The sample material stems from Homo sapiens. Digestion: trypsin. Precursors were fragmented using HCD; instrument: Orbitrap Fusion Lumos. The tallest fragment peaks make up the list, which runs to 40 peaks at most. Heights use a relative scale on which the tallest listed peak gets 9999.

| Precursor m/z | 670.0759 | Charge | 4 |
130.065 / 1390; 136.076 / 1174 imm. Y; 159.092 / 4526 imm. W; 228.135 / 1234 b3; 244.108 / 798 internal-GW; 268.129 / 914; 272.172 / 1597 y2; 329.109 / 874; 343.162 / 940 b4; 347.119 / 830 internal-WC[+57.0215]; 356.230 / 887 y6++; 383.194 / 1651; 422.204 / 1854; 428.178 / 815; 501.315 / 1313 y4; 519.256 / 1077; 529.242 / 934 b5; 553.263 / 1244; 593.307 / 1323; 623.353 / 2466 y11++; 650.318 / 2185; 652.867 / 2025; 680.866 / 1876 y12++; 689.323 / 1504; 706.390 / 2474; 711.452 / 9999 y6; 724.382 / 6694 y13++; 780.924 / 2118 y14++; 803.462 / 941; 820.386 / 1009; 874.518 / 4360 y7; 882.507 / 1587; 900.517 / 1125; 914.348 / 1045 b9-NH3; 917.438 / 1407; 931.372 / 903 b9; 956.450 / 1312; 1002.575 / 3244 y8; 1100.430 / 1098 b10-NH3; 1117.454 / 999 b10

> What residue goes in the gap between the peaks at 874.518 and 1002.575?
The difference is 128.057, which corresponds to glutamine (Q), residue mass 128.059.

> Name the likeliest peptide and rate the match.
1. GGLDWC[+57.0215]NAGWLSDGSVQYPITKPR [0.99]

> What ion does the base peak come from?
The peak at m/z 711.452 is assigned to y6, which represents the last 6 residues (PITKPR), charge 1+.

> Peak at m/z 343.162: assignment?
m/z 343.162 corresponds to b4, i.e. the first 4 residues (GGLD), charge 1+.

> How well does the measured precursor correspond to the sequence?
Since the calculated m/z is 670.0761, the error works out to -0.4 ppm.